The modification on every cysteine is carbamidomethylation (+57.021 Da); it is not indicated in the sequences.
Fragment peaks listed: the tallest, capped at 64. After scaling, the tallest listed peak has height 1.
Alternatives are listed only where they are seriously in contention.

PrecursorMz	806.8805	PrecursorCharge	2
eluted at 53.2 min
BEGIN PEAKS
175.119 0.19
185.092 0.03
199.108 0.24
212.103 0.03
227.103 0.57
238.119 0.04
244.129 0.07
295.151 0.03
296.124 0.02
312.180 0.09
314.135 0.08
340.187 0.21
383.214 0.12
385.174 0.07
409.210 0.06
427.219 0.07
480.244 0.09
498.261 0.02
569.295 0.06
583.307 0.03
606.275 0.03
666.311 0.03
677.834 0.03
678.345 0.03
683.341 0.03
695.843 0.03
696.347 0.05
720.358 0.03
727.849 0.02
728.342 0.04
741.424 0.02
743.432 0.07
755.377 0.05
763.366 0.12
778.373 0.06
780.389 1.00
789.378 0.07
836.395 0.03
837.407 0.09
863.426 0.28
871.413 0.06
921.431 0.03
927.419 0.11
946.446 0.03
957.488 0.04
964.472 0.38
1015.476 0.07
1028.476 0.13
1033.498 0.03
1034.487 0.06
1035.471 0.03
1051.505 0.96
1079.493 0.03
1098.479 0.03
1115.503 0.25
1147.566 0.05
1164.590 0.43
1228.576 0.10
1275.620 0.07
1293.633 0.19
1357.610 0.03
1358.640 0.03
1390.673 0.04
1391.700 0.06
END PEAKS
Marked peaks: 175.119 [y1 +R], 312.180 [y2 +H], 383.214 [y3 +A], 569.295 [y4 +W], 683.341 [y5 +N], 780.389 [y6 +P], 927.419 [y7 +M(+15.99)], 1028.476 [y8 +T], 1115.503 [y9 +S], 1228.576 [y10 +L], 1357.610 [y11 +E], 727.849 [y12^2 +P], 385.174 [b4], 498.261 [b5 +L], 295.151 [y2-NH3], 666.311 [y5-NH3], 763.366 [y6-NH3], 863.426 [y7-CH4SO], 964.472 [y8-CH4SO], 1051.505 [y9-CH4SO], 1098.479 [y9-NH3], 1164.590 [y10-CH4SO], 606.275 [y10-NH3^2], 1293.633 [y11-CH4SO], 695.843 [y12-CH4SO^2], 238.119 [b3-H2O], 480.244 [b5-H2O], 296.124 [int. SPE-H2O], 314.135 [int. SPE], 340.187 [int. PEL], 427.219 [int. SPEL]
Suggested sequence: ASPELSTM(+15.99)PNWAHR
Probability correct: 0.99
Modified residues: oxidation on M8
Formula: C69H105N21O22S
Cleavages seen: 12 of 13

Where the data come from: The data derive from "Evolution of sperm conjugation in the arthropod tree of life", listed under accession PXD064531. The sample: organism: Cuerna striata; material: spermatostyles (pooled from several males); extract: SDS-PAGE gel slice, in-gel tryptic digest; fraction: gel slice 2. Digested with trypsin. Acquisition instrument: Orbitrap Fusion Lumos.